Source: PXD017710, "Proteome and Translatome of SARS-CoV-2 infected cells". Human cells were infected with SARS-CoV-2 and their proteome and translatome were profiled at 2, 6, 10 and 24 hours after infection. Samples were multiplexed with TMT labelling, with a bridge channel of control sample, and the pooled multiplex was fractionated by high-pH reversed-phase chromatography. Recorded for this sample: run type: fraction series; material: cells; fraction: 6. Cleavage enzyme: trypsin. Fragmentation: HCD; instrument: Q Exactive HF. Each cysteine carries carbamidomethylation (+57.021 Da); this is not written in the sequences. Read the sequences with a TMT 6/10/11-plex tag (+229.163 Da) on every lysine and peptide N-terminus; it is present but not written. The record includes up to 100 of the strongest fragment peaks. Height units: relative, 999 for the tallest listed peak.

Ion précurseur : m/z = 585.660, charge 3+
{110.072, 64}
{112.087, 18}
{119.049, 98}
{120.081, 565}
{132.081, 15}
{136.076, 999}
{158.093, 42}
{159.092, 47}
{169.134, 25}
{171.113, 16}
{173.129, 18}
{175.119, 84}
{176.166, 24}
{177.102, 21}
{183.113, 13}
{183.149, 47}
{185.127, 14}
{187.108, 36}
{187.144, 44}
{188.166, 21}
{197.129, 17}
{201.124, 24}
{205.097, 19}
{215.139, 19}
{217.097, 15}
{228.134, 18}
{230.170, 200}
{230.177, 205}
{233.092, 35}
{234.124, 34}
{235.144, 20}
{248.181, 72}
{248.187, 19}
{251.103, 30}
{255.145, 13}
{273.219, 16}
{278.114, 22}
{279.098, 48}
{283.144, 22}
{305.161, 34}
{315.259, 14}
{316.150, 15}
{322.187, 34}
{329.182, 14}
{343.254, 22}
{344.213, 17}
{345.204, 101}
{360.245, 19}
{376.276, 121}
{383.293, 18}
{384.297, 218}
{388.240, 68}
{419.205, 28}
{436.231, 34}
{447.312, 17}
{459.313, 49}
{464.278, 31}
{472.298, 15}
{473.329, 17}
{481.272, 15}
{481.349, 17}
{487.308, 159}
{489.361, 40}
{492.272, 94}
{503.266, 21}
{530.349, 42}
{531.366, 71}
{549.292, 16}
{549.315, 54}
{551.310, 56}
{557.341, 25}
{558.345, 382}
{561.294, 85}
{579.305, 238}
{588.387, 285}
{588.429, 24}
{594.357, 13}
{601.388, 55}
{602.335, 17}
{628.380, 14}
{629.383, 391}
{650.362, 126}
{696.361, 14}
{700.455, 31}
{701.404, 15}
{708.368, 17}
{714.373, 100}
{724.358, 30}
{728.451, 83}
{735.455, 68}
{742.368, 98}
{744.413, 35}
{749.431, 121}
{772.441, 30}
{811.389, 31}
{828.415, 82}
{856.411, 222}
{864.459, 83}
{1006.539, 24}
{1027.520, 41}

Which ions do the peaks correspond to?
175.119 is y1, 322.187 is y2, 436.231 is y3, 549.315 is y4, 650.362 is y5, 749.431 is y6, 864.459 is y7, 1027.520 is y8, 388.240 is b2, 487.308 is b3, 558.345 is b4, 629.383 is b5, 728.451 is b6, 1006.539 is b8, 158.093 is y1-NH3, 305.161 is y2-NH3, 419.205 is y3-NH3, 360.245 is a2, 459.313 is a3, 530.349 is a4, 601.388 is a5, 700.455 is a6, 171.113 is VA internal, 173.129 is TV-CO internal, 183.113 is TV-H2O internal, 187.144 is TL-CO internal, 197.129 is TL-H2O internal, 201.124 is TV internal, 215.139 is TL internal, 228.134 is LN internal, 251.103 is YD-CO internal, 279.098 is YD internal, 316.150 is DVT internal, 329.182 is TLN internal, 112.087 is immonium R-NH3, 120.081 is immonium F, 136.076 is immonium Y, 230.170 is intact tag

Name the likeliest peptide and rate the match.
1. GTVAAVYDVTLNFR | 0.99

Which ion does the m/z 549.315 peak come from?
m/z 549.315 corresponds to y4, i.e. the last 4 residues (LNFR), charge 1+.

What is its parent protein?
1-acyl-sn-glycerol-3-phosphate acyltransferase gamma (AGPAT3, Q9NRZ7), residues 220 to 233.